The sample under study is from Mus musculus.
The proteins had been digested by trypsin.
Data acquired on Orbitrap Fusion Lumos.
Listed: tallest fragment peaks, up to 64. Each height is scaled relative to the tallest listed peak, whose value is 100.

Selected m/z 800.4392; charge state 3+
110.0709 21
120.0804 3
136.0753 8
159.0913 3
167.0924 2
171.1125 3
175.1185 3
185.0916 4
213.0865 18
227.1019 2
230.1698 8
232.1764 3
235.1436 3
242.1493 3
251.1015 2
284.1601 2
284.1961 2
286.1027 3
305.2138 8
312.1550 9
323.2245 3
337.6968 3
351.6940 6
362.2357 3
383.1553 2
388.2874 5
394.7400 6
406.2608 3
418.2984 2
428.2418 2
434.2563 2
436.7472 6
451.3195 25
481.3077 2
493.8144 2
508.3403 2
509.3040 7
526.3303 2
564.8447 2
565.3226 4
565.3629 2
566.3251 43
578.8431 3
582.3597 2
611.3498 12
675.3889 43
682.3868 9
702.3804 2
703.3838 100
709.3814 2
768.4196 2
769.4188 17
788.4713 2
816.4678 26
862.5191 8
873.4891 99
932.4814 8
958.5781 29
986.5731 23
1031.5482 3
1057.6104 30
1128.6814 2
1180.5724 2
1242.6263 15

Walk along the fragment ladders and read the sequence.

Taking the precursor at m/z 800.4392 with its charge of 3+, we get a neutral mass of 2398.296 Da.

The y ladder begins at 19.018 (water plus a proton) and is read from the C-terminus:
y1 451.3195: +432.3017 = K(+304.21)
y2 611.3498: +160.0303 = C(+57.02)
y3 682.3868: +71.0370 = A
y4 769.4188: +87.0320 = S
y5 932.4814: +163.0626 = Y
y6 1031.5482: +99.0668 = V
MH+ exceeds the last y ion by 1367.75, corresponding to an unresolved gap

b ions: N-terminus first, starting mass one proton (1.007):
b1 362.2357: +361.2284 = G with the terminal +304.21
b2 509.3040: +147.0683 = F
b3 566.3251: +57.0211 = G
b4 703.3838: +137.0587 = H
b5 816.4678: +113.0840 = L/I
b6 873.4891: +57.0213 = G
b7 986.5731: +113.0840 = L/I
b8 1057.6104: +71.0373 = A

Across the two ladders, b 1057.6104 to the complement of y 1031.5482: 311.15 = an unresolved gap

Putting the steps together: (+304.21)-GFGHLGLA{311.15}VYSAC(+57.02)K(+304.21). This is not a full sequence. I and L are not distinguished.

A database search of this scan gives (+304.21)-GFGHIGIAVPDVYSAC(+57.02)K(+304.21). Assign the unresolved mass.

311.15 Da is VPD, whose residues add up to 311.148.
The peptide's calculated mass is 2398.296 Da.

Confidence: 0.99
Assignments:
703.3838: b4
873.4891: b6
675.3889: a4
566.3251: b3
1057.6104: b8
958.5781: a7
816.4678: b5
451.3195: y1
986.5731: b7
110.0709: Imm-H
213.0865: internal-PD
769.4188: y4
611.3498: y2
312.1550: internal-VPD
682.3868: y3
932.4814: y5
305.2138: whole tag
136.0753: Imm-Y
509.3040: b2
185.0916: internal-PD-CO
242.1493: internal-GIA
120.0804: Imm-F
1031.5482: y6
362.2357: b1
578.8431: b9 2+
171.1125: internal-IG
481.3077: a2
788.4713: a5
284.1961: internal-IGI
428.2418: b6-H2O 2+
251.1015: internal-YS